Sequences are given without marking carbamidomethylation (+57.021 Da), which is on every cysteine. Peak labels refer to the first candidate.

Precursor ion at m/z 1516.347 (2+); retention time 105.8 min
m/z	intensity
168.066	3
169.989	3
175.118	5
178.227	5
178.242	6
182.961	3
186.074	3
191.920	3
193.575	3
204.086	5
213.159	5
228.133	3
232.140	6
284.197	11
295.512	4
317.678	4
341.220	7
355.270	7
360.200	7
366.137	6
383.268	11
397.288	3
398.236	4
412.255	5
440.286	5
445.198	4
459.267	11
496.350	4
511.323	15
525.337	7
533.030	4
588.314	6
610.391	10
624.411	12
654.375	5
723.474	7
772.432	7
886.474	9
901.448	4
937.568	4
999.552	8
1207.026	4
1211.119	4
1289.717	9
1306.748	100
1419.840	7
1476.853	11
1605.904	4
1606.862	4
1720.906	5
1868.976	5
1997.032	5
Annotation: 175.12 -> y_1; 213.16 -> b_2; 228.13 -> internal VQ; 232.14 -> y_2; 284.20 -> b_3; 341.22 -> internal ILN; 355.27 -> a_4; 360.20 -> y_3; 383.27 -> b_4; 412.26 -> internal ILNA; 459.27 -> y_4; 496.35 -> b_5; 588.31 -> y_5; 624.41 -> b_7; 723.47 -> b_8; 772.43 -> y_7; 886.47 -> y_8; 937.57 -> b_10; 999.55 -> y_9; 1289.72 -> y_12-NH3; 1306.75 -> y_12; 1419.84 -> y_13; 1476.85 -> y_14; 1605.90 -> y_15; 1720.91 -> y_16
Peptide matches: {"IVAVIGAVVDVQFDEGLPPILNALEVQGR": "99%"}
Monoisotopic mass: 3030.6754 Da
Explained intensity: 67%
Source protein: ATP synthase F(1) complex catalytic subunit beta, mitochondrial (Atp5f1b, P56480)
Location: 63-91
Organism: Mus musculus
Measured neutral mass: 3030.679 Da
Residues the ladder does not order: I1-V2, G6-A7, V9-D10, V11-F13, P18-I20, A23-L24

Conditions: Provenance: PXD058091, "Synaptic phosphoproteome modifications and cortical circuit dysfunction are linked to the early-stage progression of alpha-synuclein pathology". The sample was sourced from Mus musculus. Sample details: strain: C57; material: sensorimotor cortex homogenate; treatment: alpha-synuclein preformed fibrils; time: 3 months post-injection; extract: phosphopeptide enrichment (PolyMAC). Peptides were produced with trypsin as the protease. The mass spectrometer used was Orbitrap Fusion Lumos, with HCD as the fragmentation method.